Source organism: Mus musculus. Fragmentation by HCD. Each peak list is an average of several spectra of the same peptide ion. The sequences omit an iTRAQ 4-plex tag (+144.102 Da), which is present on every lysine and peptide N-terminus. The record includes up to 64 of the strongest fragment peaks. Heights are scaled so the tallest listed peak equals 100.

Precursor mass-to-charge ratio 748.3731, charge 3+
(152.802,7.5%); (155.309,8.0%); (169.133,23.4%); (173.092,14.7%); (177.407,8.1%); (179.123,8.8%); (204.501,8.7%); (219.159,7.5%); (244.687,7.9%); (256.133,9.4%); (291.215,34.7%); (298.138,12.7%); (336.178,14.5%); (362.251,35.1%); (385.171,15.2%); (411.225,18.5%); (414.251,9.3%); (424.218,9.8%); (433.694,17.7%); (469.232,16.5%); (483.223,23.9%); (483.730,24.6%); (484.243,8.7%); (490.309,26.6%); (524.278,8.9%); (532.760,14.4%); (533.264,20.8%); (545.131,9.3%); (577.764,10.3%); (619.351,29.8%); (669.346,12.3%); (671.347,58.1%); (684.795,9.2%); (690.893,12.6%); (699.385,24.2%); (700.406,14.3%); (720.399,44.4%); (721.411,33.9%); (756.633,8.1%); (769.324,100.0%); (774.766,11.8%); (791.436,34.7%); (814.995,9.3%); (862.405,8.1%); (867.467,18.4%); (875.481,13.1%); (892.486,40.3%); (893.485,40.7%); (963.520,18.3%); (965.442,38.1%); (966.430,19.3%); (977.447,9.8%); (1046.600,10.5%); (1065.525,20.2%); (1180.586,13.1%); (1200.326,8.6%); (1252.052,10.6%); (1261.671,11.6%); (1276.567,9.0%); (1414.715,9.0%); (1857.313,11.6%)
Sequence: SLS[Phospho]EQPVVDTATATEQAK (prob. 0.80); S[Phospho]LSEQPVVDTATATEQAK (prob. 0.20)
Ions assigned (top candidate): 173.09: internal TA | 291.22: y1 | 362.25: y2 | 411.23: internal PVVD | 490.31: y3 | 524.28: y9-17(2+) | 619.35: y4 | 671.35: b5-98 | 720.40: y5 | 721.41: y5 M+1 | 769.32: b5 | 791.44: y6 | 867.47: b7-98 | 892.49: y7 | 893.49: y7 M+1 | 963.52: y8 | 965.44: b7 | 966.43: b7 M+1